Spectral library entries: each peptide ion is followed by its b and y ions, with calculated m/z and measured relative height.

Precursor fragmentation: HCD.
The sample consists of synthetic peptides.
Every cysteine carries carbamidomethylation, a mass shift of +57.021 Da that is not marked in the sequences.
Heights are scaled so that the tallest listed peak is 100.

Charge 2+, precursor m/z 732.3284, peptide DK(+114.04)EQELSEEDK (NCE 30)
147.113 13 y1
262.140 28 y2
358.172 29 b2
391.182 16 y3
487.215 26 b3
520.225 17 y4
607.257 52 y5
615.273 5 b4
674.815 21 y10++
720.341 41 y6
744.316 10 b5
849.384 37 y7
857.400 8 b6
977.442 47 y8
1106.485 100 y9
1202.517 3 b9

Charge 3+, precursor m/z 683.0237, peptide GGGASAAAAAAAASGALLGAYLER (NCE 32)
172.072 3 b3
175.119 11 y1
243.109 5 b4
304.162 5 y2
330.141 3 b5
401.178 4 b6
417.246 6 y3
472.215 4 b7
543.252 5 b8
580.309 12 y4
614.289 5 b9
651.346 14 y5
685.326 6 b10
708.367 100 y6
756.363 8 b11
788.428 2 y17++
821.452 37 y7
827.401 7 b12
898.438 4 b13
934.536 12 y8
1005.573 5 y9
1042.491 3 b15
1062.594 8 y10
1113.528 9 b16
1149.626 6 y11
1220.663 3 y12
1226.612 3 b17
1291.700 1 y13
1362.738 2 y14

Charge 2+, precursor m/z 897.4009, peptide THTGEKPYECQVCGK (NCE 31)
147.113 5 y1
204.134 13 y2
239.114 100 b2
340.162 35 b3
364.165 56 y3
463.233 14 y4
526.226 28 b5
654.321 29 b6
666.288 4 b11++
751.323 16 y6
778.348 32 y13++
846.877 13 y14++
880.365 16 y7
1140.481 69 y9
1268.576 18 y10
1430.637 7 b12
1454.640 19 y12
1555.688 17 y13

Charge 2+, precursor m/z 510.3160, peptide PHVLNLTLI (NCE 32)
132.102 100 y1
235.119 42 b2
245.186 60 y2
281.161 9 b5++
334.187 18 b3
388.227 13 b7++
447.271 27 b4
561.314 60 b5
674.398 62 b6
775.446 73 b7
888.530 36 b8

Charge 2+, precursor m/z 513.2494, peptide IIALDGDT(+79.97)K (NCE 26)
147.113 4 y1
227.175 34 b2
298.213 11 b3
328.127 2 y2
456.707 2 y8++
500.175 8 y4
615.202 13 y5
728.286 16 y6
799.323 100 y7
912.407 12 y8

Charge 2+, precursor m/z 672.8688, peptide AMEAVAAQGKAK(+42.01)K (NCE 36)
147.113 9 y1
203.085 76 b2
317.218 17 y2
332.127 71 b3
386.737 5 y7++
388.255 21 y3
403.165 51 b4
422.256 10 y8++
471.790 8 y9++
502.233 8 b5
507.309 9 y10++
516.350 8 y4
571.830 7 y11++
573.270 5 b6
573.372 40 y5
637.350 4 y12++
701.430 18 y6
772.468 53 y7
843.505 100 y8
942.573 36 y9
1013.610 24 y10
1142.653 17 y11

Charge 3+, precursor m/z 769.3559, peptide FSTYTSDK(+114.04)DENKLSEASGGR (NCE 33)
175.119 7 y1
235.108 16 b2
289.162 8 y3
336.155 5 b3
376.194 16 y4
447.231 29 y5
452.746 6 y9++
509.767 5 y10++
576.274 21 y6
631.802 5 y12++
663.306 86 y7
752.871 37 y13++
776.390 57 y8
810.385 21 y14++
853.901 62 y15++
904.424 100 y16++
985.956 47 y17++
1018.528 18 y10
1036.480 28 y18++
1044.463 4 b8
1079.996 14 y19++
1147.570 15 y11
1262.597 19 y12
1504.735 3 y13

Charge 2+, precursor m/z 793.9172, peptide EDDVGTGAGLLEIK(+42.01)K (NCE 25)
147.113 17 y1
245.077 4 b2
317.218 36 y2
360.104 58 b3
430.302 23 y3
459.172 19 b4
516.194 9 b5
536.324 2 y10++
559.345 30 y4
564.835 4 y11++
614.369 5 y12++
617.241 12 b6
671.882 2 y13++
672.429 26 y5
674.263 4 b7
745.300 11 b8
802.321 3 b9
842.535 57 y7
913.572 21 y8
915.405 4 b10
970.593 65 y9
1028.490 3 b11
1071.641 27 y10
1128.662 100 y11
1157.532 3 b12
1227.731 7 y12
1270.616 2 b13
1342.758 3 y13
1440.722 2 b14

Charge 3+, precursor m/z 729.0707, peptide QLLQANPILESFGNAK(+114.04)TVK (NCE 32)
147.113 22 y1
242.150 56 b2
347.229 19 y3
355.234 23 b3
483.293 10 b4
489.772 7 y8++
554.330 11 b5
589.367 24 y4
654.351 5 y11++
660.404 20 y5
668.373 96 b6
759.420 22 y13++
765.425 8 b7
774.447 21 y6
816.441 6 y14++
831.468 100 y7
878.509 21 b8
978.537 60 y8
1065.569 84 y9
1194.611 67 y10
1307.695 70 y11
1517.832 11 y13

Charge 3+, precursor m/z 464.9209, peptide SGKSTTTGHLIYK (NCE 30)
145.061 13 b2
147.113 100 y1
273.156 10 b3
310.176 63 y2
337.205 26 y5++
360.188 10 b4
365.716 21 y6++
416.240 20 y7++
423.260 26 y3
429.209 90 b9++
461.235 8 b5
466.764 30 y8++
485.751 78 b10++
517.287 17 y9++
536.344 40 y4
542.293 38 b11++
560.803 51 y10++
562.283 11 b6
623.825 15 b12++
624.851 14 y11++
653.362 8 y12++
673.403 15 y5
720.352 10 b8
730.425 36 y6
831.472 30 y7
857.411 12 b9
932.520 17 y8
970.495 5 b10

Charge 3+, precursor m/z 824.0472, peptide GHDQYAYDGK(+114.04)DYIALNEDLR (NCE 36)
175.119 17 y1
195.088 41 b2
288.203 77 y2
310.115 22 b3
403.230 9 y3
438.173 22 b4
532.273 5 y4
601.237 20 b5
646.315 24 y5
672.274 25 b6
682.779 2 b11++
759.400 35 y6
764.310 3 b12++
830.437 100 y7
835.337 13 b7
943.521 43 y8
950.364 11 b8
1007.385 6 b9
1106.584 28 y9
1221.611 31 y10
1249.523 2 b10
1364.550 1 b11
1520.770 1 y12

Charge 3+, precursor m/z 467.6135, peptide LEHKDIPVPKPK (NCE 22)
147.113 2 y1
235.160 8 y4++
243.134 8 b2
244.166 9 y2
312.161 2 b5++
333.221 29 y6++
368.703 24 b6++
380.193 1 b3
389.763 6 y7++
417.229 19 b7++
466.764 100 b8++
469.313 94 y4
511.324 2 y9++
568.382 6 y5
579.853 20 y10++
623.315 6 b5
644.375 2 y11++
665.434 18 y6
736.399 18 b6
932.520 4 b8